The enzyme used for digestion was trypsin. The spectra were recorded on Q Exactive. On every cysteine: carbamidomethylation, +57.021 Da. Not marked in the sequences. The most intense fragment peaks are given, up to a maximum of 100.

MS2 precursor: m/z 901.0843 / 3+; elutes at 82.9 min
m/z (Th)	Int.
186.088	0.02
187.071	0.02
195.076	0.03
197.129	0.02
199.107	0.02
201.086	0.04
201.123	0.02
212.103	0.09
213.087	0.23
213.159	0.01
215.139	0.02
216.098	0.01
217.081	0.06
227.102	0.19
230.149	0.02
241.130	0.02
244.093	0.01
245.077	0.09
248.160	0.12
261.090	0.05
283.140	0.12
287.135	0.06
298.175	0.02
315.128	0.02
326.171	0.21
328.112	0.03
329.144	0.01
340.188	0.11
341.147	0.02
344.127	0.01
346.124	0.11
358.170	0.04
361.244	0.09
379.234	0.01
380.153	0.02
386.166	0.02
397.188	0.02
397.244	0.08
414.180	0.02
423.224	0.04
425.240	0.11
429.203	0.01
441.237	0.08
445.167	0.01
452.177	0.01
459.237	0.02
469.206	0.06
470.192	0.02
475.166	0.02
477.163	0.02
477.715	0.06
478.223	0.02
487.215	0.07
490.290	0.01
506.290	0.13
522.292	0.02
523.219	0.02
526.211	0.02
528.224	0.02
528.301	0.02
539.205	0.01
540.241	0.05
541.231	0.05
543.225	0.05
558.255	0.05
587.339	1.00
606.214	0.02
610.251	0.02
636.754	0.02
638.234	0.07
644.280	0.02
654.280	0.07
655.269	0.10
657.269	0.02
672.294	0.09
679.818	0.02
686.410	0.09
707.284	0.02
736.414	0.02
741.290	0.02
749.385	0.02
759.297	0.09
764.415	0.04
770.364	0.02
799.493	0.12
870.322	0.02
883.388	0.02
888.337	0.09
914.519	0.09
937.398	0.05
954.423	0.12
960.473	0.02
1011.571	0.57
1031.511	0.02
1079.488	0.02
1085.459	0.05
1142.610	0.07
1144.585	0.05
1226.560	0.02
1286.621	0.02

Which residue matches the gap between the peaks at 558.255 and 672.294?
The observed gap, 114.039, agrees with the residue mass of asparagine (N), 114.043.

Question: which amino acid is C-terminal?
Lysine, K.

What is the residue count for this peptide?
Length: 25 residues.

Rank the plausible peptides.
TANAEANPNAMETDEMPDLVPEITK, probability 99%

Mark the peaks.
186.09 -> internal AN, 197.13 -> internal VP, 199.11 -> internal PE-CO, 201.09 -> internal AE, 212.10 -> internal NP, 213.09 -> internal PD, 213.16 -> internal LV, 215.14 -> internal IT, 217.08 -> internal TD, 227.10 -> internal PE, 230.15 -> y2-H2O, 245.08 -> internal DE, 248.16 -> y2, 261.09 -> internal ME, 283.14 -> internal ANP, 287.14 -> b3, 315.13 -> internal NAE, 326.17 -> internal PDL, 328.11 -> internal ETD-H2O, 340.19 -> internal PEI, 341.15 -> b4-NH3, 344.13 -> internal MPD, 346.12 -> internal ETD, 358.17 -> b4, 361.24 -> y3, 386.17 -> internal ANAE, 414.18 -> internal PNAM, 425.24 -> internal PDLV, 441.24 -> internal PEIT, 469.21 -> b5-H2O, 470.19 -> b5-NH3, 475.17 -> internal ETDE, 477.16 -> internal METD, 487.22 -> b5, 490.29 -> y4, 506.29 -> y9(2+), 522.29 -> internal PDLVP, 540.24 -> b6-H2O, 541.23 -> b6-NH3, 543.23 -> internal PNAME, 558.26 -> b6, 587.34 -> y5, 654.28 -> b7-H2O, 655.27 -> b7-NH3, 672.29 -> b7, 686.41 -> y6, 799.49 -> y7, 883.39 -> b9, 914.52 -> y8, 937.40 -> b10-NH3, 954.42 -> b10, 1011.57 -> y9, 1085.46 -> b11, 1142.61 -> y10

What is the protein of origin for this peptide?
Vesicle-fusing ATPase (PANT1444_LOCUS8170, A0A7S0HIX5), residues 706 to 730; number of other genes with the same peptide: 1.

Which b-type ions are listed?
b3, b4, b5, b6, b7, b9, b10 and b11.

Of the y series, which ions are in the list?
y2, y3, y4, y5, y6, y7, y8, y9 and y10.